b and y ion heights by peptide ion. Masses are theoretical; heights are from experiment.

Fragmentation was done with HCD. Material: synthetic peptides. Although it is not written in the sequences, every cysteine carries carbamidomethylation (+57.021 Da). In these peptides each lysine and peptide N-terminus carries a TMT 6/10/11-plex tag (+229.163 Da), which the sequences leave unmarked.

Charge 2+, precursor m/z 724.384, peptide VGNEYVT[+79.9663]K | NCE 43
329.239 / 780 (b(1))
376.276 / 770 (y(1))
386.260 / 430 (b(2))
500.303 / 540 (b(3))
629.346 / 1000 (b(4))
792.409 / 610 (b(5))
891.477 / 220 (b(6))

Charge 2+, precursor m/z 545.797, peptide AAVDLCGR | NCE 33
175.119 / 150 (y(1))
232.140 / 50 (y(2))
301.207 / 150 (b(1))
372.244 / 120 (b(2))
392.171 / 30 (y(3))
471.313 / 110 (b(3))
505.255 / 870 (y(4))
586.340 / 1000 (b(4))
620.282 / 70 (y(5))
699.424 / 240 (b(5))
719.350 / 80 (y(6))
790.388 / 170 (y(7))
859.455 / 130 (b(6))

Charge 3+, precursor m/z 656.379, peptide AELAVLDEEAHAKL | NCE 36
132.102 / 10 (y(1))
301.207 / 60 (b(1))
349.232 / 550 (y(4)^2)
384.750 / 170 (y(5)^2)
430.250 / 150 (b(2))
449.271 / 60 (y(6)^2)
489.360 / 520 (y(2))
513.793 / 130 (y(7)^2)
543.334 / 200 (b(3))
560.397 / 1000 (y(3))
571.306 / 40 (y(8)^2)
614.371 / 730 (b(4))
627.848 / 60 (y(9)^2)
677.382 / 20 (y(10)^2)
697.456 / 420 (y(4))
704.370 / 130 (b(11)^2)
713.440 / 790 (b(5))
739.888 / 80 (b(12)^2)
768.493 / 210 (y(5))
826.524 / 230 (b(6))
897.536 / 90 (y(6))
941.551 / 370 (b(7))
1026.578 / 50 (y(7))
1070.593 / 130 (b(8))
1141.605 / 100 (y(8))
1199.636 / 200 (b(9))
1254.689 / 40 (y(9))
1270.673 / 200 (b(10))

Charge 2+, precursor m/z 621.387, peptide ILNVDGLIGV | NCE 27
118.086 / 20 (y(1))
175.108 / 100 (y(2))
288.192 / 170 (y(3))
343.254 / 10 (b(1))
456.338 / 20 (b(2))
570.381 / 60 (b(3))
669.450 / 60 (b(4))
784.477 / 70 (b(5))
841.498 / 710 (b(6))
954.582 / 1000 (b(7))
1067.666 / 60 (b(8))
1124.688 / 20 (b(9))

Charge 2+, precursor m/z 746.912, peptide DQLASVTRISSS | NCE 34
106.050 / 30 (y(1))
193.082 / 110 (y(2))
280.114 / 50 (y(3))
345.197 / 1000 (b(1))
393.198 / 20 (y(4))
473.256 / 520 (b(2))
549.299 / 60 (y(5))
550.817 / 460 (b(8)^2)
586.340 / 380 (b(3))
607.359 / 70 (b(9)^2)
650.347 / 80 (y(6))
650.875 / 110 (b(10)^2)
657.377 / 350 (b(4))
694.391 / 200 (b(11)^2)
744.409 / 370 (b(5))
749.415 / 70 (y(7))
836.447 / 140 (y(8))
843.477 / 190 (b(6))
907.484 / 230 (y(9))
944.525 / 80 (b(7))
1020.568 / 120 (y(10))
1148.627 / 300 (y(11))

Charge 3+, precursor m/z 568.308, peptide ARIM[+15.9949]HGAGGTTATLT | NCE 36
120.066 / 143 (y(1))
233.150 / 286 (y(2))
334.197 / 29 (y(3))
427.747 / 43 (b(5)^2)
456.258 / 100 (b(6)^2)
457.308 / 29 (b(2))
491.776 / 186 (b(7)^2)
520.287 / 157 (b(8)^2)
548.798 / 543 (b(9)^2)
599.322 / 900 (b(10)^2)
649.845 / 1000 (b(11)^2)
664.351 / 57 (y(7))
685.364 / 872 (b(12)^2)
717.428 / 29 (b(4))
735.888 / 271 (b(13)^2)
854.487 / 29 (b(5))

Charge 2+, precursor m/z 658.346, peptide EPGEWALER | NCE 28
175.119 / 480 (y(1))
304.162 / 20 (y(2))
359.213 / 1000 (b(1))
417.246 / 20 (y(3))
456.266 / 10 (b(2))
479.243 / 30 (y(8)^2)
488.283 / 30 (y(4))
513.287 / 20 (b(3))
642.330 / 260 (b(4))
674.362 / 190 (y(5))
828.409 / 70 (b(5))
860.426 / 20 (y(7))
899.446 / 120 (b(6))
957.479 / 470 (y(8))
1012.530 / 60 (b(7))
1141.573 / 90 (b(8))

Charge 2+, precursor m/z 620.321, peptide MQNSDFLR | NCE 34
175.119 / 770 (y(1))
288.203 / 60 (y(2))
361.211 / 240 (b(1))
435.271 / 1000 (y(3))
489.269 / 140 (b(2))
550.298 / 20 (y(4))
603.312 / 100 (b(3))
637.330 / 40 (y(5))
690.344 / 50 (b(4))
751.373 / 50 (y(6))
805.371 / 770 (b(5))
879.432 / 90 (y(7))
952.440 / 220 (b(6))
1065.524 / 100 (b(7))

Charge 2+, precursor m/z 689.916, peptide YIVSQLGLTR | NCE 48
175.119 / 730 (y(1))
276.167 / 130 (y(2))
389.251 / 50 (y(3))
393.234 / 1000 (b(1))
446.272 / 130 (y(4))
506.318 / 790 (b(2))
559.356 / 100 (y(5))
605.386 / 480 (b(3))
687.415 / 40 (y(6))
692.418 / 280 (b(4))
774.447 / 170 (y(7))
820.477 / 230 (b(5))
873.515 / 110 (y(8))
933.561 / 60 (b(6))
986.599 / 130 (y(9))
990.582 / 90 (b(7))

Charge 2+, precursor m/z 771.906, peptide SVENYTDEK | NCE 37
317.202 / 700 (b(1))
376.276 / 510 (y(1))
416.271 / 370 (b(2))
505.318 / 1000 (y(2))
545.313 / 490 (b(3))
620.345 / 220 (y(3))
659.356 / 400 (b(4))
721.393 / 270 (y(4))
822.419 / 190 (b(5))
884.456 / 140 (y(5))
923.467 / 90 (b(6))
998.499 / 160 (y(6))
1038.494 / 380 (b(7))
1127.542 / 120 (y(7))
1167.537 / 100 (b(8))
1226.610 / 70 (y(8))